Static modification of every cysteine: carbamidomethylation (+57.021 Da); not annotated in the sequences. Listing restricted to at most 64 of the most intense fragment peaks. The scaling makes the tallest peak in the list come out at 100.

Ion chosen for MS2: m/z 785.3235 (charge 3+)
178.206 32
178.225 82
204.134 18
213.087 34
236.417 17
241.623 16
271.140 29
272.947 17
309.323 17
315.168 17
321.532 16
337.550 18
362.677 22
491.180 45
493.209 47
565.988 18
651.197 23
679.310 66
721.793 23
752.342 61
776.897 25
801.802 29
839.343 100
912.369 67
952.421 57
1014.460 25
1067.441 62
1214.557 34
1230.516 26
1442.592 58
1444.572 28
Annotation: {"204.13": "y2 +GK", "493.21": "y4 +CE", "679.31": "y6 +SV", "839.34": "y7 +C", "952.42": "y8 +L", "1067.44": "y9 +D", "1230.52": "y10 +Y", "1442.59": "y12 +PD", "721.79": "y12^2+", "801.80": "y13^2+ +C", "752.34": "b5", "912.37": "b6 +C", "315.17": "y3-H2O", "213.09": "int(PD)", "491.18": "int(PDYD)"}
Shortlist: {"YK[+114.0429]CSVCPDYDLCSVCEGK": "99%"}
Modifications: a diglycine remnant of ubiquitin on K2 | Precursor mass error: +0.1 ppm | Explained intensity: 63% | Cleavages seen: 9 of 17 | Source protein: Sequestosome-1 (SQSTM1, Q13501) | Measured neutral mass: 2352.949 Da

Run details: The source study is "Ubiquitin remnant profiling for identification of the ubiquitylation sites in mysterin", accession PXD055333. Source organism: Homo sapiens. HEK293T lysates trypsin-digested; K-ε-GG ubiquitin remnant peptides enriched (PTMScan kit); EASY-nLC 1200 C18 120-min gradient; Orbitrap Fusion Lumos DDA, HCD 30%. Sample conditions: strain: HEK293T; material: cells; genotype: mysterin wild type overexpression; extract: K-ε-GG ubiquitin remnant peptide enrichment. Digestion protease: trypsin. For these measurements the instrument was Orbitrap Fusion Lumos and fragmentation was done by HCD.